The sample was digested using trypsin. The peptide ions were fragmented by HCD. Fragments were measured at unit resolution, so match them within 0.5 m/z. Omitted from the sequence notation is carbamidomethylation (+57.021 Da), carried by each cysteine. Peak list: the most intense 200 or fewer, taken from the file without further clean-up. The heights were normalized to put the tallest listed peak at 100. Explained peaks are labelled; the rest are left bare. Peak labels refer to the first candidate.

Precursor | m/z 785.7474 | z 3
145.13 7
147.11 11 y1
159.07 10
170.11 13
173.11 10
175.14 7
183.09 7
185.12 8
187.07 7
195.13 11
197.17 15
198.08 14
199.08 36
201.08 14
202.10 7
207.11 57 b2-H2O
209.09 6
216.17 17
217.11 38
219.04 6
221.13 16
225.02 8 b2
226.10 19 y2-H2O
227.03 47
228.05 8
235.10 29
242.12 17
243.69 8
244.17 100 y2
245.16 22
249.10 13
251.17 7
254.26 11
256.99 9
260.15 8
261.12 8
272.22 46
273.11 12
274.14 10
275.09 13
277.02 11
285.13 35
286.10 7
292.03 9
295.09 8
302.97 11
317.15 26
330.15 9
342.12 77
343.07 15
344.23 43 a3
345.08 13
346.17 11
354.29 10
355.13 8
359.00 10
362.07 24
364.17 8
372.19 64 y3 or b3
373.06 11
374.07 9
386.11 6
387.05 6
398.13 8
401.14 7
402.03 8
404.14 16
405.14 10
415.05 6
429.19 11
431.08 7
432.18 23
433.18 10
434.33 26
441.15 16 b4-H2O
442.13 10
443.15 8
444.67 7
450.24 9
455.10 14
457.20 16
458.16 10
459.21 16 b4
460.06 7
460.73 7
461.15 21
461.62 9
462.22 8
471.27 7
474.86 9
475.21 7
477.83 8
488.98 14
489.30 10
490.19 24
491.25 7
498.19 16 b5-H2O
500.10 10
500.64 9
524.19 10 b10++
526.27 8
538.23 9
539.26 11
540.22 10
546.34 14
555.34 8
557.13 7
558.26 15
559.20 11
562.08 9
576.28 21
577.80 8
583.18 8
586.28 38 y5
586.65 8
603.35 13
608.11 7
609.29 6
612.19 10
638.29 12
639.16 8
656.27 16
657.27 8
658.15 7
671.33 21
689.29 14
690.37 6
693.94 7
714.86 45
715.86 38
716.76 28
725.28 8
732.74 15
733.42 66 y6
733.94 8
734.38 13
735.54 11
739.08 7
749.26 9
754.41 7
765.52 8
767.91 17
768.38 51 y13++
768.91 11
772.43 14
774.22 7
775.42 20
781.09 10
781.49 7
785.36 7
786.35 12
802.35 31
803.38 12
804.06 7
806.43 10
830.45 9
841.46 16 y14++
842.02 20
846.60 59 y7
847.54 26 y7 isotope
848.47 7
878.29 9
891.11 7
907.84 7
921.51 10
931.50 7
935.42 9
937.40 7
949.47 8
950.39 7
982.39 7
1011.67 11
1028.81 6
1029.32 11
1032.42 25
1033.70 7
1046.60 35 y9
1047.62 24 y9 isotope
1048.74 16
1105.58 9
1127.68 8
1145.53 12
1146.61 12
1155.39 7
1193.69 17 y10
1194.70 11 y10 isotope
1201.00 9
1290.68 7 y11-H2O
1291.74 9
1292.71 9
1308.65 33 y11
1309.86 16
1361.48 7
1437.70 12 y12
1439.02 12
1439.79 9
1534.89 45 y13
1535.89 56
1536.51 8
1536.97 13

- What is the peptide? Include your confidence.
  [-17.0265]-QLFSGGTFPEDFSILFTIKPK [very high]

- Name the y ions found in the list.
  y1, y2, y5, y6, y7, y9, y10, y11, y12, y13 and y14.

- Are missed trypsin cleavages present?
  Zero missed sites.

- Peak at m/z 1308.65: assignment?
  m/z: 1308.65 | Ion: y11 | Description: the last 11 residues (DFSILFTIKPK), charge 1+

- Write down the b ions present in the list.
  b2, b4 and b10.